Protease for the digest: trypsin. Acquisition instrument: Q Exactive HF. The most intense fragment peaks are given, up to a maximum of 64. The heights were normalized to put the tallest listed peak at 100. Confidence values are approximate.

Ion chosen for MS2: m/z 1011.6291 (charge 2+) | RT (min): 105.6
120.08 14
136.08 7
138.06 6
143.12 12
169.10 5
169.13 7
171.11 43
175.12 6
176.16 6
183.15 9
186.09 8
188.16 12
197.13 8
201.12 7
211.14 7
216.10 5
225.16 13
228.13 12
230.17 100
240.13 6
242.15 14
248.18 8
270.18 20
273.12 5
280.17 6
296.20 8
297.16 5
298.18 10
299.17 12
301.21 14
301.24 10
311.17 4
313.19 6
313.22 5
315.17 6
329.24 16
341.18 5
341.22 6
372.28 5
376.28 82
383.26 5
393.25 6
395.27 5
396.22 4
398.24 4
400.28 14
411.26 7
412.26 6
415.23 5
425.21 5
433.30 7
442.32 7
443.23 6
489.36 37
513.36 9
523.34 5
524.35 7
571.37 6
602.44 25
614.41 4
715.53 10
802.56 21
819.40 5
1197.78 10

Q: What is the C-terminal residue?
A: That is lysine (K).

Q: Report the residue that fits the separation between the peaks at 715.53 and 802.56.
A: The gap amounts to 87.03; the matching residue is serine (S) at residue mass 87.03.

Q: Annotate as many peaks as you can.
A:
ion	m/z
y1+	376.28
y2+	489.36
y3+	602.44
y4+	715.53
y5+	802.56
y9+	1197.78
b2+	171.11
b3+	270.18
b4+	383.26
a2+	143.12
internal GAS	216.10
internal GGI	228.13
internal LGA	242.15
internal GASG	273.12
internal PLS-H2O	280.17
internal PLS	298.18
internal IGQ	299.17
internal SGGI	315.17
internal AVLG	341.22
internal IGQP	396.22
internal PLSL	411.26
internal PLSLL	524.35
cleaved tag	230.17

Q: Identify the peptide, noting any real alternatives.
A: VAVLGASGGIGQPLSLLLK[TMT6plex] (confidence 99%)

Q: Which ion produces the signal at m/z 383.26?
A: The ion b4+ accounts for m/z 383.26: the first 4 residues (VAVL), charge 1+.

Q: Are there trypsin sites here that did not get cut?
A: No site was missed.

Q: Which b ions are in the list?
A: b2, b3 and b4.